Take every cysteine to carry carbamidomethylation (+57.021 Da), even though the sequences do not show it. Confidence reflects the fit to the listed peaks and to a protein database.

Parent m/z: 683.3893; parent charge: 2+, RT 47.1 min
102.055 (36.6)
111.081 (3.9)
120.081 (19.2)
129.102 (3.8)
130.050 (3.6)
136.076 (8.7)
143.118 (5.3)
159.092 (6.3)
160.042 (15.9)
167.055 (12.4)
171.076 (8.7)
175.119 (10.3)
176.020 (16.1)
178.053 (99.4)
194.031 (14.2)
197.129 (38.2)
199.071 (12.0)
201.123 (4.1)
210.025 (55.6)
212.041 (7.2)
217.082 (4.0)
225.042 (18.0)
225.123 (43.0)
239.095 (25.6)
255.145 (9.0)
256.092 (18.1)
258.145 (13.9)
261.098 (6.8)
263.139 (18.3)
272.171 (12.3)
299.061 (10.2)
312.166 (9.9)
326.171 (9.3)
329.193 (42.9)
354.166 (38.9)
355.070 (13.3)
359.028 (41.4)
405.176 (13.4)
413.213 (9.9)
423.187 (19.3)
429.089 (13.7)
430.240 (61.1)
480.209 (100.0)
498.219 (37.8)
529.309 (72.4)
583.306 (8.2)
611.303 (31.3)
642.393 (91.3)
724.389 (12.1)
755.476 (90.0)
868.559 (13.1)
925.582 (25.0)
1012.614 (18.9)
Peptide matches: {"(pyro)-QLESGLLLVTGPR": "99%"}
Mods: cyclisation to pyroglutamate on the N-terminus | Chemical formula: C61H104N16O19 | Calculated monoisotopic mass: 1364.7664 Da | Precursor error: -1.7 ppm | Cleavages seen: 11 of 12 | Precursor neutral mass: 1364.764 Da | Order not shown by the fragments: Q1-L2
Peak assignments: 102.055 imm(E); 175.119 y1; 197.129 a2; 199.071 internal-ES-18; 201.123 internal-VT; 217.082 internal-ES; 225.123 b2; 255.145 y2-17; 258.145 internal-SGL; 272.171 y2; 312.166 y3-17; 326.171 a3; 329.193 y3; 354.166 b3; 413.213 y4-17; 423.187 b4-18; 430.240 y4; 480.209 b5-18; 498.219 b5; 529.309 y5; 583.306 a6; 611.303 b6; 642.393 y6; 724.389 b7; 755.476 y7; 868.559 y8; 925.582 y9; 1012.614 y10

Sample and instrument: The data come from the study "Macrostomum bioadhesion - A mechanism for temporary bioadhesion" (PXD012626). Sample organism: Macrostomum lignano. Proteolysis was carried out with trypsin. These are HCD spectra acquired on Q Exactive.